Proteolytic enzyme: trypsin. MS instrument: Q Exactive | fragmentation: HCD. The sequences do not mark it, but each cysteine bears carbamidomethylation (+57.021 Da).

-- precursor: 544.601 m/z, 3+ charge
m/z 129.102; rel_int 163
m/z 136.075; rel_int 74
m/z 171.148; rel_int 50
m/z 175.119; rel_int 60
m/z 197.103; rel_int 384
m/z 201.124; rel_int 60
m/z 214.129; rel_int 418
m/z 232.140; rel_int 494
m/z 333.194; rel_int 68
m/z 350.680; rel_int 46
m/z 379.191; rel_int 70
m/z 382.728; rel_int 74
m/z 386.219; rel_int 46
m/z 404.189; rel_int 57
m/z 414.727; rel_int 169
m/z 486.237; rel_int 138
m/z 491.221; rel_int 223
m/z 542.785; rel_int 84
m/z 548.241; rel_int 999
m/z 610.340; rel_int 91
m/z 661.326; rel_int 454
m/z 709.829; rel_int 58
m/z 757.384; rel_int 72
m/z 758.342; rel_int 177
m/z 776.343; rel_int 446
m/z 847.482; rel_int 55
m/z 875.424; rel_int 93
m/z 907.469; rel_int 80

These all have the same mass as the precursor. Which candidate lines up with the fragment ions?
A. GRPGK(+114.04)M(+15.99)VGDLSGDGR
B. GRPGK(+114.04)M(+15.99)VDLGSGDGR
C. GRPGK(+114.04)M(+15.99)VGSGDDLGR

Option: B; peptide: GRPGK(+114.04)M(+15.99)VDLGSGDGR. b and y ions matched: 11 for A, 14 for B and 9 for C.

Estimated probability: 99%
Marked peaks: y1 = 175.12; b2-NH3 = 197.10; b2 = 214.13; y2 = 232.14; b6(2+) = 379.19; y4 = 404.19; b8(2+) = 486.24; y5 = 491.22; b9(2+) = 542.79; y6 = 548.24; b5 = 610.34; y7 = 661.33; y13(2+) = 709.83; b6 = 757.38; y8-H2O = 758.34; y9 = 875.42; b8-CH4SO = 907.47